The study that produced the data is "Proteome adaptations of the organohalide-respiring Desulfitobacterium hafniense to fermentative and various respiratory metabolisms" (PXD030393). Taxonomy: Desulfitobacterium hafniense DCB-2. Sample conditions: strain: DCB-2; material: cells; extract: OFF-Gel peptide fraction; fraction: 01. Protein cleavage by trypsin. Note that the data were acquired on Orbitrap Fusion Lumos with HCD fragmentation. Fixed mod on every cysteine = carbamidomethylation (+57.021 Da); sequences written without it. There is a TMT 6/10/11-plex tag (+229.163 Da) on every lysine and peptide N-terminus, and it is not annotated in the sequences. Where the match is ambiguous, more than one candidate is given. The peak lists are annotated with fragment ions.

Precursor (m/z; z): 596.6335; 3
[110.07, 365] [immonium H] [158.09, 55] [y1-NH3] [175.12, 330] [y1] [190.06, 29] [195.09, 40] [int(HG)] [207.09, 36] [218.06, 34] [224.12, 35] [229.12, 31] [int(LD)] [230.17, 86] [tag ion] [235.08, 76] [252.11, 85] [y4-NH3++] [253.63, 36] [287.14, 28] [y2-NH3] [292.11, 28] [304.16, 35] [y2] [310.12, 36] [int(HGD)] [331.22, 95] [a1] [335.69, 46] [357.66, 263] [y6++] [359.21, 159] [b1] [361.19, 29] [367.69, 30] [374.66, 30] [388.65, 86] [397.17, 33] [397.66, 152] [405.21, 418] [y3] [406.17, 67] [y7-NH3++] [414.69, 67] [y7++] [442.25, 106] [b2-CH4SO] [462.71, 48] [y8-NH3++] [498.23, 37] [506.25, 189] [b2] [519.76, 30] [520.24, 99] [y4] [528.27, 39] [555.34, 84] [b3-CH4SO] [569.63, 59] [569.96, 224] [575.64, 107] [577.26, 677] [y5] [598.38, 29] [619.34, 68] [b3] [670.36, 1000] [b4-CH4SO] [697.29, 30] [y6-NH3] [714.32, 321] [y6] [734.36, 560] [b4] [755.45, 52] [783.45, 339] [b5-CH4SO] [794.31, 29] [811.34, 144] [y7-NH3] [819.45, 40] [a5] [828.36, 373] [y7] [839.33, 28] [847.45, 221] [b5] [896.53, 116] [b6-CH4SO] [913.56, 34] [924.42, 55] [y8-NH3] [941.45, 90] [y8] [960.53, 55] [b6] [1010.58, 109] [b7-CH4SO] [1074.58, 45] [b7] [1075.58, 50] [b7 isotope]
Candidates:
1. EM[+15.9949]LDLLNHGDTER (prob. 99%)
Formula: C71[13C]4H123N20[15N]O27S | Theoretical neutral mass: 1786.8723 Da | Error: +3.6 ppm | Cleavages seen: 12 of 12 | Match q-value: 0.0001 | Organism: Desulfitobacterium hafniense | Precursor neutral mass: 1786.879 Da | Order taken from the database: none